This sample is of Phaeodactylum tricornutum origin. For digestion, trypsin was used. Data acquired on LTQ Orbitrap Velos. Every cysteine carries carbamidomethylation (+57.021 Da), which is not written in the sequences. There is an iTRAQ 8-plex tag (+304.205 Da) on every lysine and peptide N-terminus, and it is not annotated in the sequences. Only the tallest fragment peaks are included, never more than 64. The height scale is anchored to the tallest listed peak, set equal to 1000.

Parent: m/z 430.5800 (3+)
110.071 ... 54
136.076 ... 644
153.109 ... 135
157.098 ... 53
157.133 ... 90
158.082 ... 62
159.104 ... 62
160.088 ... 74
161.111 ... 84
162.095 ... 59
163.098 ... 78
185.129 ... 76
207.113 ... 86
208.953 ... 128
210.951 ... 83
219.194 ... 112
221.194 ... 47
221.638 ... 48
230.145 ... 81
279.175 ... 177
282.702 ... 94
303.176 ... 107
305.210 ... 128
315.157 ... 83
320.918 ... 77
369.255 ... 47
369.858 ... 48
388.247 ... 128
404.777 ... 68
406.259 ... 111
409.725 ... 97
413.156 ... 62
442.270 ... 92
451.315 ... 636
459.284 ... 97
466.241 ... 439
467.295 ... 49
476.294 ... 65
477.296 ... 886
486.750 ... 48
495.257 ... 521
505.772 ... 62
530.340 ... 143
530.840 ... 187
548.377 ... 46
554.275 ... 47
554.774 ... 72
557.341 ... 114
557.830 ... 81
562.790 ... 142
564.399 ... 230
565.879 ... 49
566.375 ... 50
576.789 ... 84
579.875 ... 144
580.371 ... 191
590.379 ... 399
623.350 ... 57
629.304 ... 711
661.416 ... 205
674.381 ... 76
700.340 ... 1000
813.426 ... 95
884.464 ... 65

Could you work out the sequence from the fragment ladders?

Precursor m/z 430.5800 at 3+ works out to 1288.718 Da neutral mass.

For the y series, read from the C-terminus and start from water plus a proton (19.018):
y2 303.176: +284.158 = possibly Q + R (order not shown)
y3 466.241: +163.065 = Y
y4 629.304: +163.063 = Y
y5 700.340: +71.036 = A
y6 813.426: +113.086 = L/I
y7 884.464: +71.038 = A
MH+ minus the last y ion: 405.26 = T with the terminal +304.21

b ions read from the N-terminal end; the starting point is a proton (1.007):
b1 406.259: +405.252 = T with the terminal +304.21
b2 477.296: +71.037 = A
b3 590.379: +113.083 = L/I
b4 661.416: +71.037 = A

These singly charged ions give only part of the sequence: TALAYY{284.158}. Leu and Ile weigh the same, so both are written L.

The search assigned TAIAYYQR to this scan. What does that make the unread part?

QR accounts for the 284.158 gap (calc. 284.160).
Peptide mass: 1288.708 Da (calculated).

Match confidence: 99%
Assigned peaks: 303.176 (y2); 466.241 (y3); 629.304 (y4); 315.157 (y4^2+); 700.340 (y5); 813.426 (y6); 884.464 (y7); 406.259 (b1); 477.296 (b2); 590.379 (b3); 661.416 (b4); 459.284 (b2-H2O); 157.133 (internal AI-CO); 185.129 (internal AI); 136.076 (imm Y); 305.210 (whole tag)